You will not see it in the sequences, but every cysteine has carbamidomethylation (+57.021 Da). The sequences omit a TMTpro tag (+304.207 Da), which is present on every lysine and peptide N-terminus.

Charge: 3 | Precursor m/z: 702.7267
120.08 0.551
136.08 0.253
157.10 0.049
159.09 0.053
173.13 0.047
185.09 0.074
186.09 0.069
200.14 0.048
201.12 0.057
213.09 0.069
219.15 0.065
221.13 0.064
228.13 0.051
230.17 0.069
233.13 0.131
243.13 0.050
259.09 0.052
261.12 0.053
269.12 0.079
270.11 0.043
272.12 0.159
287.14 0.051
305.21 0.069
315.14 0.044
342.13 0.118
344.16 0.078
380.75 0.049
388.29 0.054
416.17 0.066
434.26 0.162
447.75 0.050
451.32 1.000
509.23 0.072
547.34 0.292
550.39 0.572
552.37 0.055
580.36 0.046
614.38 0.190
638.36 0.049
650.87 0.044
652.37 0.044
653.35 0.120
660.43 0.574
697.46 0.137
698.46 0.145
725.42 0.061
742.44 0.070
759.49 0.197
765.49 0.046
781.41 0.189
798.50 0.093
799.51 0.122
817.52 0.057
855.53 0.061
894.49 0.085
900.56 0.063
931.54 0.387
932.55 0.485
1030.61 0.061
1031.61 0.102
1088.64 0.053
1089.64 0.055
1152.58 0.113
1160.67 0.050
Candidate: M(+15.99)LSELEEVIQYK
Match confidence: almost certain
Mods: oxidation on M1 | Formula: C82[13C]14H158N16[15N]4O29S | Calculated monoisotopic mass: 2105.1575 Da | Explained intensity: 25% | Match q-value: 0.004 | Protein match: Serine/threonine-protein kinase mTOR (Mtor, Q9JLN9) | Location: 1595-1606 | Species: Mus musculus | Neutral mass: 2105.158 Da | Specificity: one end was not made by the enzyme
Identified fragments:
| m/z | ion |
|---|---|
| 451.32 | y1 +K |
| 614.38 | y2 +Y |
| 742.44 | y3 +Q |
| 855.53 | y4 +I |
| 652.37 | b3 +M(+15.99)LS |
| 781.41 | b4 +E |
| 894.49 | b5 +L |
| 1152.58 | b7 +EE |
| 725.42 | y3-NH3 |
| 136.08 | Imm-Y |
| 305.21 | tag ion |

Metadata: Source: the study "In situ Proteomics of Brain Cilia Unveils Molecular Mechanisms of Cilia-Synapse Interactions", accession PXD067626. This sample is of Mus musculus origin. The sample: extract: streptavidin-enriched biotinylated proteins; fraction: fraction 6. Peptides were generated by digestion with trypsin. Ion dissociation was performed by HCD.